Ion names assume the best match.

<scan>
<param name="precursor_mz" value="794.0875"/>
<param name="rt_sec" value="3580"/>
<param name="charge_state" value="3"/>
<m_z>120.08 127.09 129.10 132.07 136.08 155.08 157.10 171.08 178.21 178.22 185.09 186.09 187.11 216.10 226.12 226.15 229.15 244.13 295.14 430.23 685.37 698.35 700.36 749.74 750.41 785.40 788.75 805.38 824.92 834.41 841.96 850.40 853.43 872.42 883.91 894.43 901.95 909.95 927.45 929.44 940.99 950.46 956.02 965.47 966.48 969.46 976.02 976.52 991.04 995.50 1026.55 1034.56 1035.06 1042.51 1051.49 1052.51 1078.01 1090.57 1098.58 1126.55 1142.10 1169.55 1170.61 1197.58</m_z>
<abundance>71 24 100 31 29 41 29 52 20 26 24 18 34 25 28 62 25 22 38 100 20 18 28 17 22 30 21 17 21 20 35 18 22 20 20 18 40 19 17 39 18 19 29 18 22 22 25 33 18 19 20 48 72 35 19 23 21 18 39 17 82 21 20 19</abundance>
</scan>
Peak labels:
  430.23 y4
  700.36 y7
  929.44 y9
  1042.51 y10
  1170.61 y11
  685.37 y13^2+
  841.96 y16^2+
  991.04 y19^2+
  1034.56 y20^2+
  1098.58 y21^2+
  1142.10 y22^2+
  185.09 b2
  698.35 b7
  976.02 b19^2+
  295.14 b3-H2O
  157.10 a2
  976.52 b19^2+ iso1
  1035.06 y20^2+ iso1
Proposed sequence: PSQSANLLAEAKKLNDAQAPKAD 0.99
Molecular formula: C101H170N30O36
Monoisotopic mass: 2379.2394 Da
Matched intensity: 36%
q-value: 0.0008
Source protein: Immunoglobulin G-binding protein A (spa, P38507)
Position in protein: 249-271
Protein's organism: Staphylococcus aureus
Measured neutral mass: 2379.241 Da
Order not fixed by the main ion series: A5-L7, L8-E10, A11-K12, N15-D16, A17-A19, P20-D23

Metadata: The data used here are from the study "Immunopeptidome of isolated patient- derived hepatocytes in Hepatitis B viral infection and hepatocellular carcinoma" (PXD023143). The sample derives from Homo sapiens. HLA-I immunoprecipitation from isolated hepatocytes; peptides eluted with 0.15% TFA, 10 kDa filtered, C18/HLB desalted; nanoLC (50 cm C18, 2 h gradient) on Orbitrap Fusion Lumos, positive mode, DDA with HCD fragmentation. Sample conditions: extract: HLA-I bound peptides (immunoprecipitation). The spectra come from peptides that were not subjected to protease digestion. Instrument = Orbitrap Fusion Lumos; fragmentation = HCD.